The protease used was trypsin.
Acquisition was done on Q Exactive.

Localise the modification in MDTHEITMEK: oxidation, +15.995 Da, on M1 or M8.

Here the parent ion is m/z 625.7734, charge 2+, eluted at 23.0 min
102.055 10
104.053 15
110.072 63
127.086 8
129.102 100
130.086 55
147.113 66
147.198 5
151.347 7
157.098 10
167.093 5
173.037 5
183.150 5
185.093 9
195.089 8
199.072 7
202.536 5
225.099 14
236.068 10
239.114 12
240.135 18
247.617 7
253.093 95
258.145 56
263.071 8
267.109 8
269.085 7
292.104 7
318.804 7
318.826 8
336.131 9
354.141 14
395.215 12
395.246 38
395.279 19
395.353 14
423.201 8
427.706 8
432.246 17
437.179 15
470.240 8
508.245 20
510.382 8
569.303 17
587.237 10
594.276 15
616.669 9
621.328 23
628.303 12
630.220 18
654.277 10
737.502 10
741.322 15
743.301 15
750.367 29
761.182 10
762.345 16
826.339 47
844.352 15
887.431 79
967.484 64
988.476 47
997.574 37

Site = M1; peptide = M(ox)DTHEITMEK. Fits M1, not M8: y(6) at 750.367, y(7) at 887.431 and y(8) at 988.476.

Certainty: firm
Fragment annotation: 129.102 is y(1)-18, 887.431 is y(7), 147.113 is y(1), 110.072 is immonium H, 258.145 is y(2)-18, 130.086 is y(1)-17, 826.339 is b(7)-18, 988.476 is y(8), 750.367 is y(6), 621.328 is y(5), 508.245 is y(4), 630.220 is b(5), 844.352 is b(7), 743.301 is b(6), 437.179 is b(4)-64, 104.053 is immonium M, 239.114 is internal TH, 102.055 is immonium E, 267.109 is internal HE, 263.071 is b(2), 199.072 is b(2)-64
Probable co-eluting peptide: DHTTIIHGVEK/2 at m/z 625.33, with 253.093 is b(2), 354.141 is b(3), 432.246 is y(4), 569.303 is y(5), 997.574 is y(9)